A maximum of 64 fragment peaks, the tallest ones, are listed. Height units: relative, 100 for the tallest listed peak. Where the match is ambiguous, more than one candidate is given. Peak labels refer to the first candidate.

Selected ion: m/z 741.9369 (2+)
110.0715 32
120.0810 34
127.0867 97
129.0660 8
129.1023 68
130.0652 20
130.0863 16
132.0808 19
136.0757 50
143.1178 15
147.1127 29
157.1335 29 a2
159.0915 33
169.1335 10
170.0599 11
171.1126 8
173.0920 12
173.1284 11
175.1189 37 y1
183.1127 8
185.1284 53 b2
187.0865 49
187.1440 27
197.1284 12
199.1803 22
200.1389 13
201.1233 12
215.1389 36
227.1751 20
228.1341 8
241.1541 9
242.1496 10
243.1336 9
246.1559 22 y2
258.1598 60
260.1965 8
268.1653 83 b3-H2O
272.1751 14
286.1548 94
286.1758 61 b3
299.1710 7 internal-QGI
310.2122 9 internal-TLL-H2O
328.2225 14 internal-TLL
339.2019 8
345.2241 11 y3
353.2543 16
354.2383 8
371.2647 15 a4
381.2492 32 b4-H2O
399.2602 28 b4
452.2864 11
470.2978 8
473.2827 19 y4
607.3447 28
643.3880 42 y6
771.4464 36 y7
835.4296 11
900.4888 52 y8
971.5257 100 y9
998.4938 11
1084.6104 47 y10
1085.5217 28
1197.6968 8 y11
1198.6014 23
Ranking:
1. IATLLAEQGIQVAR [near certain]
Formula: C65H115N19O20; Calculated mass: 1481.8566 Da; Precursor mass error: +1.8 ppm; Intensity explained: 41%; Cleavages seen: 11 of 13; Source protein: RNA polymerase sigma-54 factor (rpoN, B6EMA2); Order not shown by the fragments: I1-A2, G9-I10
Apparently also in the isolation window: VWLSYNNPSYLK (2+), giving y1 147.1127, y2 260.1965, b2 286.1548, y5 607.3447, y7 835.4296, y8 998.4938, y9 1085.5217, y10 1198.6014

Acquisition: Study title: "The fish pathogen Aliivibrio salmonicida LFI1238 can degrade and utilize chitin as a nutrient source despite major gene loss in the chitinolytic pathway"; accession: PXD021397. This one is from Aliivibrio salmonicida LFI1238. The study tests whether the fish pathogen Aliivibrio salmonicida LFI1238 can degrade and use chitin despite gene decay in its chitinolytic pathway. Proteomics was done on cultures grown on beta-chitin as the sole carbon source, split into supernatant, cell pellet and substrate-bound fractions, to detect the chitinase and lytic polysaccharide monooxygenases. Cleaved with trypsin. MS instrument: Q Exactive | fragmentation: HCD.